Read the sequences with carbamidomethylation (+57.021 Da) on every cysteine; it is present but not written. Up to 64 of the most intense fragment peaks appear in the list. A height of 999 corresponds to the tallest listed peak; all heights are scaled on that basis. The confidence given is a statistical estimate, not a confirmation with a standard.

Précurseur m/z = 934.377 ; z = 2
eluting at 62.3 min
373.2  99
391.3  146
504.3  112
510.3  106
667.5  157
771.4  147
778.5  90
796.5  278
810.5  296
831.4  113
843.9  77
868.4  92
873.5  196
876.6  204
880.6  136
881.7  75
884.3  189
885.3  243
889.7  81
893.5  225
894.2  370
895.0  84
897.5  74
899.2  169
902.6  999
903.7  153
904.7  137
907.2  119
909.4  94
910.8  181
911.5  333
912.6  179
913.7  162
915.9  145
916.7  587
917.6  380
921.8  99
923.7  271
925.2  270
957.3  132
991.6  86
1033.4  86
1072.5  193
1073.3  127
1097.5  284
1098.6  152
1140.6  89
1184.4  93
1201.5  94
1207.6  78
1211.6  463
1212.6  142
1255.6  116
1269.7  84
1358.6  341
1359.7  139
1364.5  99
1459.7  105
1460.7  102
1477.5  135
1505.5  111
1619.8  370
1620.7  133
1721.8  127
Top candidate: TM(ox)NM(ox)FNWDEYIEDK 99%
Calculated mass: 1866.7441 Da
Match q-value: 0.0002
Peak annotations: 391.3 y3; 504.3 y4; 667.5 y5; 796.5 y6; 911.5 y7; 1097.5 y8; 1211.6 y9; 1358.6 y10; 1505.5 y11; 1619.8 y12; 810.5 y12^2+; 510.3 b4; 771.4 b6; 957.3 b7; 1072.5 b8; 1201.5 b9; 1364.5 b10; 1477.5 b11; 1721.8 b13; 373.2 y3-H2O; 778.5 y6-H2O; 893.5 y7-H2O; 1184.4 b9-NH3; 1459.7 b11-H2O; 912.6 y7 13C; 1073.3 b8 13C; 1098.6 y8 13C; 1212.6 y9 13C; 1359.7 y10 13C; 1620.7 y12 13C

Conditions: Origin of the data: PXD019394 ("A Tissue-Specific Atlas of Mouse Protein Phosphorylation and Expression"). Taxonomy: Mus musculus. Sample details: run type: fraction series; material: brain; extract: whole proteome, in-gel tryptic digest; fraction: 2. The protein sample was treated with trypsin for digestion. Acquired on LTQ Orbitrap with CID. Fragment tolerance: 0.5 m/z.